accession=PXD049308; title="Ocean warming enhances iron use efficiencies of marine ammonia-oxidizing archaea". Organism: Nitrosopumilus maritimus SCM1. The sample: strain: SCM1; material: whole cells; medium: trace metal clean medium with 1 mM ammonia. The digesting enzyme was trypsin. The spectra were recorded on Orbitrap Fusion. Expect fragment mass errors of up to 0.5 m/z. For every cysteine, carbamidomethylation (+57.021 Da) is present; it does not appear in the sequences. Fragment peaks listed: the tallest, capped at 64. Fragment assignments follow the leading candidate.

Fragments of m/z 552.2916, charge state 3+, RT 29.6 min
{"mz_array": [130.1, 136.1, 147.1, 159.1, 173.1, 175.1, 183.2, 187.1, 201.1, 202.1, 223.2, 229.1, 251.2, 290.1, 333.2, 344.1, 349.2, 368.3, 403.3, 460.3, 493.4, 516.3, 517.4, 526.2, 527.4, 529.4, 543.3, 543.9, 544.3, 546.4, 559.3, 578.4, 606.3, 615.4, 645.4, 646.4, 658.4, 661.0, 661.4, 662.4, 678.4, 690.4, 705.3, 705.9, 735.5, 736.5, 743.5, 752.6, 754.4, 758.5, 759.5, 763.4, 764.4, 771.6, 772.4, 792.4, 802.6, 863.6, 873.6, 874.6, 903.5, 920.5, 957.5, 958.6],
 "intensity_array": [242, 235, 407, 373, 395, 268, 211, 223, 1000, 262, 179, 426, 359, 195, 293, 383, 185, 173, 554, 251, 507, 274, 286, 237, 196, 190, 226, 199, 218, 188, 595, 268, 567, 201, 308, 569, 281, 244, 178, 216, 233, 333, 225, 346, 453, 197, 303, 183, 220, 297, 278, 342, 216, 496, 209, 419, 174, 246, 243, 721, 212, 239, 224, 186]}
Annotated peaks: 175.1: y1 +R, 290.1: y2 +D, 403.3: y3 +I, 678.4: y5 +QF, 792.4: y6 +N, 920.5: y7 +Q, 646.4: y10^2 +ELE, 251.2: b2 +HL, 493.4: b4 +LE, 606.3: b5 +L, 735.5: b6 +E, 368.3: b6^2, 863.6: b7 +Q, 223.2: a2, 578.4: a5, 546.4: precursor-18^3, 736.5: b6 13C
Peptide call: HLLELEQNQFIDR, probability 99%
Mods: none; Explained intensity: 29%; Protein's organism: Nitrosopumilus maritimus; Precursor neutral mass: 1653.853 Da; Residues whose order the peaks leave open: H1-L2, Q9-F10